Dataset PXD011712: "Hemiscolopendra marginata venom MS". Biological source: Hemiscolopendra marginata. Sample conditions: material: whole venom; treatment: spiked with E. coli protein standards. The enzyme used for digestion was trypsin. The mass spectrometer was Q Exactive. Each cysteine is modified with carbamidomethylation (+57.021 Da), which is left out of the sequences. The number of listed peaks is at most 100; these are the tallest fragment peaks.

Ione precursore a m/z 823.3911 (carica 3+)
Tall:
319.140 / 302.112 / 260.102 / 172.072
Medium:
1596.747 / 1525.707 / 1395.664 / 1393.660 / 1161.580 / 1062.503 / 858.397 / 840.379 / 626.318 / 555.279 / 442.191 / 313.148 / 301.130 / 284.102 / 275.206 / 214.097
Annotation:
| m/z | ion |
|---|---|
| 172.072 | b_2 |
| 275.206 | y_2 |
| 301.130 | b_3-18 |
| 302.112 | b_3-17 |
| 313.148 | PAGS internal |
| 319.140 | b_3 |
| 442.191 | PAGSE internal |
| 1062.503 | y_8 |
| 1161.580 | y_9 |
| 1393.660 | y_11 |
Sequence: NGFPAGSELAMTMVEQECQIKK
Confidence in the match: 60%
Precursor neutral mass: 2467.151 Da